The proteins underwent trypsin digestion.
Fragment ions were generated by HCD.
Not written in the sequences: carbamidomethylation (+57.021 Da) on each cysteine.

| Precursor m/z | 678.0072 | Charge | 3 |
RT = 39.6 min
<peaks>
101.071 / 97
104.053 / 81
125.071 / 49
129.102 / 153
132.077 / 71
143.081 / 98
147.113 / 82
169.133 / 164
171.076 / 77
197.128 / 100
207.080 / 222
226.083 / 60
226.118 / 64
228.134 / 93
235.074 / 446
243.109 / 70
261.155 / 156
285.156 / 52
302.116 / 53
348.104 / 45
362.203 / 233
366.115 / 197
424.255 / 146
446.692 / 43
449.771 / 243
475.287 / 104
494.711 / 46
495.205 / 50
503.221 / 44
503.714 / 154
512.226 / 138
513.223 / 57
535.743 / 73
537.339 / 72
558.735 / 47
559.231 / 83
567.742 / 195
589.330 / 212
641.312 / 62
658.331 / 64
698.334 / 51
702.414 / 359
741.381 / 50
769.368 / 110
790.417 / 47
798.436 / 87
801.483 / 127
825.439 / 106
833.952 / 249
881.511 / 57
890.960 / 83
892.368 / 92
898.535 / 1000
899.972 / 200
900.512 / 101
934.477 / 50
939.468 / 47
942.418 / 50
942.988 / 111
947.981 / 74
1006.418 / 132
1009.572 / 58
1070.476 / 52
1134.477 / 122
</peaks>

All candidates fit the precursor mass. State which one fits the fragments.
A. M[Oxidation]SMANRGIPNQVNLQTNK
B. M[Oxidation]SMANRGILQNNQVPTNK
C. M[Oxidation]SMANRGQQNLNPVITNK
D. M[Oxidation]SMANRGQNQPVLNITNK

M[Oxidation]SMANRGQNQPVLNITNK (D).

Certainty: 0.98
Ion assignments:
imm Q	101.07
imm M	104.05
y1-H2O	129.10
y1	147.11
internal PV-CO	169.13
b2-CH4SO	171.08
internal PV	197.13
a2	207.08
internal QP	226.12
internal LN	228.13
b2	235.07
internal QN	243.11
y2	261.16
b3-CH4SO	302.12
b3-H2O	348.10
y3	362.20
b3	366.12
internal PVLN	424.26
b8++	446.69
y8++	449.77
y4	475.29
b9-H2O++	494.71
b9++	503.71
internal PVLNI	537.34
b10-H2O++	558.74
b10-NH3++	559.23
b10++	567.74
y5	589.33
y6	702.41
y14++	798.44
y7	801.48
y15-NH3++	825.44
y15++	833.95
y8-NH3	881.51
y16-NH3++	890.96
b8	892.37
y8	898.54
y17-NH3++	934.48
b9-CH4SO	942.42
y17++	942.99
b9	1006.42
y9-NH3	1009.57
b10-CH4SO	1070.48
b10	1134.48